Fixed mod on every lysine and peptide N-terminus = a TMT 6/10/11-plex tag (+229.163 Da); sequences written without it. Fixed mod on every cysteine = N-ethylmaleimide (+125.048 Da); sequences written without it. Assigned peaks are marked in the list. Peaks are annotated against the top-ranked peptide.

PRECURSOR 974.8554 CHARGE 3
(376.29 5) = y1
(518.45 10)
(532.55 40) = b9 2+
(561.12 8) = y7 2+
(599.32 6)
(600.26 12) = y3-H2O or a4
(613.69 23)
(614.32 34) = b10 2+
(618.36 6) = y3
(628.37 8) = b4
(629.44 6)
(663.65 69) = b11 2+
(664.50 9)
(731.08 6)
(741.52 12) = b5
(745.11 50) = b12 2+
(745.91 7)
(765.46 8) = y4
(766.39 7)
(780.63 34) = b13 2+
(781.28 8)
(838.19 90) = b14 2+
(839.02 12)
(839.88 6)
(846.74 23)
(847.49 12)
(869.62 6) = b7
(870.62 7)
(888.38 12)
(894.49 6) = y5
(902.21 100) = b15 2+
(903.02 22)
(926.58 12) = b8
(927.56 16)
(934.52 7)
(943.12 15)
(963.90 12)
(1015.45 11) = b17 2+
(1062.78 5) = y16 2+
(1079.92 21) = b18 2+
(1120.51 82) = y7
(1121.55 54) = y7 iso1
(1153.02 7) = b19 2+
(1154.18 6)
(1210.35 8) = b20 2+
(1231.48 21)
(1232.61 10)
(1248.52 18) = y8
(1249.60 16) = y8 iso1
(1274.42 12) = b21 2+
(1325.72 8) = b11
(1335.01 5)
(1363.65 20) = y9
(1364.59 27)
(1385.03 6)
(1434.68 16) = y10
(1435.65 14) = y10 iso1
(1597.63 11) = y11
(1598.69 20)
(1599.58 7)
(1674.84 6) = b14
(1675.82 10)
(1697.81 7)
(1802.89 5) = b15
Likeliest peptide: TIAILGAGHYVYADQPEEFNQK
Assignment confidence: high
Mods: only the fixed ones | Molecular formula: C128[13C]8H206N30[15N]2O39 | Explained intensity: 70% | Taxon: Mus musculus | Observed mass: 2921.544 Da | Order not fixed by the main ion series: T1-I4, P16-E17

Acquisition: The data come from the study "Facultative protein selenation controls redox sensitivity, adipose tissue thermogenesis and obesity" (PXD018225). Derived from Mus musculus. Protease: trypsin. These are CID spectra acquired on LTQ Orbitrap Velos. Expect fragment mass errors of up to 0.5 m/z.